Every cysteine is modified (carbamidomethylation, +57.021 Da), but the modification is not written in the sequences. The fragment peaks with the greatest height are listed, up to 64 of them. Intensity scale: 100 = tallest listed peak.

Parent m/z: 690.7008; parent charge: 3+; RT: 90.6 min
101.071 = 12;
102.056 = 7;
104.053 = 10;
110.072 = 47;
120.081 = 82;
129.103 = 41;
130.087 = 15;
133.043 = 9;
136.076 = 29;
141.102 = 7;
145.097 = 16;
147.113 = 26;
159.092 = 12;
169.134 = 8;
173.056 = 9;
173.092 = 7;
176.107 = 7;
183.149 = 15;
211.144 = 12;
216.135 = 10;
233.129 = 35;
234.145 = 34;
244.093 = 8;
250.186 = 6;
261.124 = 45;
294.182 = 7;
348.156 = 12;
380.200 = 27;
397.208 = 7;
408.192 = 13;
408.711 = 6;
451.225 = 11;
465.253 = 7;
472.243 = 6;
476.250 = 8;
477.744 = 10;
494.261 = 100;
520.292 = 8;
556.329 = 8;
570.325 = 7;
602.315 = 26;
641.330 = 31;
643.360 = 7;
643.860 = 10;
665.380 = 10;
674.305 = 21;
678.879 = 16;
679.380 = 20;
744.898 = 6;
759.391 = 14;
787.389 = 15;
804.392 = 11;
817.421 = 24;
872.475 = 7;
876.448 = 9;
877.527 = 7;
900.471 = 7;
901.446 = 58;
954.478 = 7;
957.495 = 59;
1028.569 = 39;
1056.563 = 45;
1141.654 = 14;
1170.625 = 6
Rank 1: TACARNIIGVIPYFPYSK - 0.99
Monoisotopic mass: 2069.0768 Da | Explained intensity: 69% | Bond coverage: 13 of 17 | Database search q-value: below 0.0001 | From protein: Phosphoribosyl pyrophosphate synthase-associated protein 1 (Prpsap1, Q9D0M1) | Protein positions: 86-103 | Protein's organism: Mus musculus | Precursor neutral mass: 2069.081 Da | Order taken from the database: T1-A2, C3-N6
Fragment annotation:
ion	m/z
imm F	120.081
y1-H2O	129.103
y1-NH3	130.087
imm C(cam)	133.043
imm Y	136.076
a2	145.097
y1	147.113
b2	173.092
int(IP-CO)	183.149
int(IP)	211.144
y2-H2O	216.135
int(PY-CO)	233.129
y2	234.145
int(PY)	261.124
int(PYS)	348.156
y3	397.208
int(PYF)	408.192
y7 2+	451.225
y4-H2O	476.250
y4	494.261
y5	641.330
b6	674.305
a7	759.391
b7	787.389
y6	804.392
a8	872.475
b8	900.471
y7	901.446
b9	957.495
a10	1028.569
b10	1056.563
y10	1170.625

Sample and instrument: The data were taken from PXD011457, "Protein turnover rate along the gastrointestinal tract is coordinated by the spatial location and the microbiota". The sample is from Mus musculus. Conditions of this sample: fraction: SAX fraction pH 3. The sample was digested using trypsin. Peptides were fragmented with HCD.